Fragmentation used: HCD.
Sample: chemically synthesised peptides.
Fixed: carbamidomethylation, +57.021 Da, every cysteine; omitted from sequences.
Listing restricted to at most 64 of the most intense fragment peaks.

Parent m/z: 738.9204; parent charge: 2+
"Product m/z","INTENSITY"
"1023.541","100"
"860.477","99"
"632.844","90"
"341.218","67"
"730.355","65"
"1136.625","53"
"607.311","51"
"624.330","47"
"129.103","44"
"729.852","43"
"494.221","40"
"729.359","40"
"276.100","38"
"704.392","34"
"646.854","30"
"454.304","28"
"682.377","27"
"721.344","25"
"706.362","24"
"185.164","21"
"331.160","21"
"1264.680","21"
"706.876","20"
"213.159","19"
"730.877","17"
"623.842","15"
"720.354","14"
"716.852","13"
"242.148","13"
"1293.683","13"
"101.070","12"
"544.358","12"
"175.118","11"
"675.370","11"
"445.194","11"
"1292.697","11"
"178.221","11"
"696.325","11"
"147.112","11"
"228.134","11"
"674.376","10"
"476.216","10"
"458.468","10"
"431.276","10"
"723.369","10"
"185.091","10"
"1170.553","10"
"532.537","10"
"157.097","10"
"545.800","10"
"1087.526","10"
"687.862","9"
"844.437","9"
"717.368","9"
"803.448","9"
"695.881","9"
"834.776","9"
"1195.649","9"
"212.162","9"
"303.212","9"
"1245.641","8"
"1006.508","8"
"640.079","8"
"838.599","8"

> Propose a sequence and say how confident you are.
LVQLYGVCIQRK
Confidence in the match: 99%

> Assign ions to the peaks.
m/z 1023.541: y8+
m/z 860.477: y7+
m/z 632.844: y10++
m/z 341.218: b3+
m/z 1136.625: y9+
m/z 624.330: y10-NH3++
m/z 129.103: y1-H2O+
m/z 704.392: y5+
m/z 454.304: b4+
m/z 682.377: y11++
m/z 185.164: a2+
m/z 1264.680: y10+
m/z 213.159: b2+
m/z 242.148: internal QL
m/z 101.070: Imm-Q
m/z 544.358: y4+
m/z 147.112: y1+
m/z 228.134: internal VQ
m/z 674.376: b6+
m/z 431.276: y3+
m/z 157.097: internal GV
m/z 803.448: y6+
m/z 303.212: y2+
m/z 1006.508: y8-NH3+

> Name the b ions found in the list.
b2, b3, b4 and b6.

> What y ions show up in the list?
y1, y2, y3, y4, y5, y6, y7, y8, y9, y10 and y11.

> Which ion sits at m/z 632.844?
The peak at m/z 632.844 is the ion y10++, which here means the last 10 residues (QLYGVCIQRK), charge 2+.

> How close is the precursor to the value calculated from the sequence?
The deviation from the calculated m/z of 738.9214 is -1.4 ppm.